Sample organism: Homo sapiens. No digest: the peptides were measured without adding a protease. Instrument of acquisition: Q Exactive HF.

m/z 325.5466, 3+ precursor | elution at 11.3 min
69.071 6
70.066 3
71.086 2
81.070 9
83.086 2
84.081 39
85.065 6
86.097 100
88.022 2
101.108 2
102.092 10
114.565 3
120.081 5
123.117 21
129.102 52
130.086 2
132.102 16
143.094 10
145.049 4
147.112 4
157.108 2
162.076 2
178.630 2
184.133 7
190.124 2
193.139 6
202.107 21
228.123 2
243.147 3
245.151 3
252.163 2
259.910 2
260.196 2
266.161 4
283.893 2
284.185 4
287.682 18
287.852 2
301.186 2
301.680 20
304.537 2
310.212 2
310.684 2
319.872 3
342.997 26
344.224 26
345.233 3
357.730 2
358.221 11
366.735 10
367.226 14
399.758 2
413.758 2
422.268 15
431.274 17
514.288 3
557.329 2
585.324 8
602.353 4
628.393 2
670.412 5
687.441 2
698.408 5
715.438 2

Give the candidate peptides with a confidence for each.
{"RRAFALKI": 0.99}

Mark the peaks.
132.102 = y1 +I | 260.196 = y2 +K | 157.108 = b2++ +RR | 266.161 = b4++ +AF | 602.353 = b5 +A | 301.680 = b5++ | 715.438 = b6 +L | 358.221 = b6++ | 422.268 = b7++ +K | 178.630 = y3-NH3++ | 287.682 = y5-NH3++ | 514.288 = b4-NH3 | 585.324 = b5-NH3 | 698.408 = b6-NH3 | 413.758 = b7-NH3++ | 687.441 = a6 | 319.872 = parent-NH3+++ | 84.081 = imm K-NH3 | 86.097 = imm L/I | 101.108 = imm K | 120.081 = imm F

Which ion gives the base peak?
That's imm L/I at m/z 86.097, in other words the immonium ion of leucine or isoleucine.

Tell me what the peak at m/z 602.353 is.
m/z 602.353 corresponds to b5, i.e. the first 5 residues (RRAFA), charge 1+.